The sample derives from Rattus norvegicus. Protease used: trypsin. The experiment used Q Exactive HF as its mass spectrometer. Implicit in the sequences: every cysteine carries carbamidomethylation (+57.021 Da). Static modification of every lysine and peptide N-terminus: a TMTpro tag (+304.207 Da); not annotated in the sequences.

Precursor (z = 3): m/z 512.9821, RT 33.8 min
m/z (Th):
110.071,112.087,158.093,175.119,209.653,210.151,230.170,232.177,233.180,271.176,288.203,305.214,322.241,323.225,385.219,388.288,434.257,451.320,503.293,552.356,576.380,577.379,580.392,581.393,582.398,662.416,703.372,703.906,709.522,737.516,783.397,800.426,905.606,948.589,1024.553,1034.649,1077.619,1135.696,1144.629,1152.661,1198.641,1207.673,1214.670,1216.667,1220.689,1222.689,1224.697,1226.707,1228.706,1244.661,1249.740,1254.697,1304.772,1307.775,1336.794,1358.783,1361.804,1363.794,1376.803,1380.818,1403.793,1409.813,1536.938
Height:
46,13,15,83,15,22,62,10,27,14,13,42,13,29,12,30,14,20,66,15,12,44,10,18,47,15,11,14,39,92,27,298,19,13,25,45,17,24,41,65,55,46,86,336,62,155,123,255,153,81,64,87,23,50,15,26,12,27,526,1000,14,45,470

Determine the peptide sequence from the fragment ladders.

The precursor's neutral mass is 1535.924 Da, given m/z 512.9821 and charge 3+.

y series, C-terminal residue first, counted from water plus a proton (19.018):
y1 175.119: +156.101 = R
y2 288.203: +113.084 = L/I
y4 503.293: +215.090 = a gap (could be N + T, or Q + S, in either order)
y6 703.372: +200.079 = a gap (could be A + E, in either order)
y7 800.426: +97.054 = P
How far from the last y ion to MH+? 736.51 = K(+304.21) with the terminal +304.21

Take a proton (1.007) as the start and read the b series from the N-terminus:
b1 737.516: +736.509 = K(+304.21) with the terminal +304.21
b3 905.606: +168.090 = a gap (could be A + P, in either order)
b4 1034.649: +129.043 = E
b5 1135.696: +101.047 = T
b6 1249.740: +114.044 = N
Final b -> MH+ less water: 269.18 = a gap (could be L/I + R, in either order)

Across the two ladders, b 905.606 to the complement of y 703.372: 71.04 = A

The matched peptide is KPAETNLR, calculated mass 1535.928 Da. The mass differences alone cannot distinguish L from I.

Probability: 99%
Assigned peaks:
imm. R-NH3	112.087
y1-NH3	158.093
y1	175.119
y2-NH3	271.176
y2	288.203
whole tag	305.214
y3-NH3	385.219
y4	503.293
y6	703.372
a1	709.522
b1	737.516
y7-NH3	783.397
y7	800.426
b3	905.606
b4	1034.649
b5	1135.696
b6	1249.740
precursor	1536.938